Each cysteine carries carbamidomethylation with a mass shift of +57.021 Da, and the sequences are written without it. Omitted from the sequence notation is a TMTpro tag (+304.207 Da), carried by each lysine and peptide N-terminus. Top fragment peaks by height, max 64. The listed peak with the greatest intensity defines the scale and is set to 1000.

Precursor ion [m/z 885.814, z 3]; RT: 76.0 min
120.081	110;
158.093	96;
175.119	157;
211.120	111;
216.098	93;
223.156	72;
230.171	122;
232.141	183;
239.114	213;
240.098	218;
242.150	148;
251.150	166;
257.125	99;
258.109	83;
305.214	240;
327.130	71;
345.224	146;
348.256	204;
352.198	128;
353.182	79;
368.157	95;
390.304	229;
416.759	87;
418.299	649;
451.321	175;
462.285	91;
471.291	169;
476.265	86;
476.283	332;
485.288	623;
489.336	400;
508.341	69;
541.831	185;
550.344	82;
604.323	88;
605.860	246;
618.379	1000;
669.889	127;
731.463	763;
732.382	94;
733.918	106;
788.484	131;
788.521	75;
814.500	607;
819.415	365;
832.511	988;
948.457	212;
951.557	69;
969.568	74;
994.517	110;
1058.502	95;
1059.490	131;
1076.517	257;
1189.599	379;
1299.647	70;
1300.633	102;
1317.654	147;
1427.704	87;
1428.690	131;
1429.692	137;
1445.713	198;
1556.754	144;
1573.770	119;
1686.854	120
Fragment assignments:
  175.119 y1
  232.141 y2
  345.224 y3
  476.265 y4
  604.323 y5
  732.382 y6
  819.415 y7
  948.457 y8
  1076.517 y9
  1189.599 y10
  1317.654 y11
  1445.713 y12
  1573.770 y13
  1686.854 y14
  418.299 b1
  489.336 b2
  618.379 b3
  731.463 b4
  832.511 b5
  969.568 b6
  485.288 b6(2+)
  541.831 b7(2+)
  605.860 b8(2+)
  669.889 b9(2+)
  733.918 b10(2+)
  158.093 y1-NH3
  1058.502 y9-H2O
  1059.490 y9-NH3
  1299.647 y11-H2O
  1300.633 y11-NH3
  1427.704 y12-H2O
  1428.690 y12-NH3
  1556.754 y13-NH3
  814.500 b5-H2O
  951.557 b6-H2O
  476.283 b6-H2O(2+)
  390.304 a1
  211.120 int(TH-CO)
  216.098 int(SQ)
  223.156 int(HL-CO)
  239.114 int(TH)
  240.098 int(QE-H2O)
  242.150 int(LQ)
  251.150 int(HL)
  257.125 int(QQ)
  258.109 int(QE)
  352.198 int(ITH)
  305.214 whole tag
  1429.692 y12-NH3 isotope
Likeliest peptide: IAEITHLQQQLQESQQMLGR
Confidence in the match: very high, 99%
Molecular formula: C107[13C]7H192N32[15N]2O36S
Backbone bonds with an ion: 19 of 19
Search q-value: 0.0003
Taxon: Rattus norvegicus

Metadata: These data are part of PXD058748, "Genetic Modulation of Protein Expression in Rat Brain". Source species: Rattus norvegicus. Sample details: material: whole brain. The protease here was trypsin. Fragment spectra were generated by HCD and measured on Orbitrap Fusion.